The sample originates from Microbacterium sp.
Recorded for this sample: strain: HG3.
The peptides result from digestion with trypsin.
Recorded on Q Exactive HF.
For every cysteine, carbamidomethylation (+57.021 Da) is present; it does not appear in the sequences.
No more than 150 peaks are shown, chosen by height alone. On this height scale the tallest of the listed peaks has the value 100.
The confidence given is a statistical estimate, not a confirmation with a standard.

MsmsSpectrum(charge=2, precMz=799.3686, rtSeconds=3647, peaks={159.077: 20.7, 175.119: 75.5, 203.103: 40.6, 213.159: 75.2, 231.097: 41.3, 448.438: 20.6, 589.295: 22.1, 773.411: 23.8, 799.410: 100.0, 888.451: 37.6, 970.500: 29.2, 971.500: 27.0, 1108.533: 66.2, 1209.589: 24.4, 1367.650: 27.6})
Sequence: TEGTTGYDALADIDR (confidence 0.99)
Elemental formula: C66H104N18O28
Theoretical neutral mass: 1596.7267 Da
Precursor mass error: -2.6 ppm
Cleavages seen: 7 of 14
Measured neutral mass: 1596.723 Da
Order not shown by the fragments: T1-E2, G3-T4, G6-Y7, A9-L10, A11-D14
Fragment matches:
| m/z | ion |
|---|---|
| 175.119 | y1+ |
| 1108.533 | y10+ |
| 231.097 | b2+ |
| 203.103 | a2+ |
| 888.451 | y8+ |
| 1367.650 | y13+ |
| 1209.589 | y11+ |
| 773.411 | y7+ |
| 589.295 | y5+ |
| 159.077 | internal GT |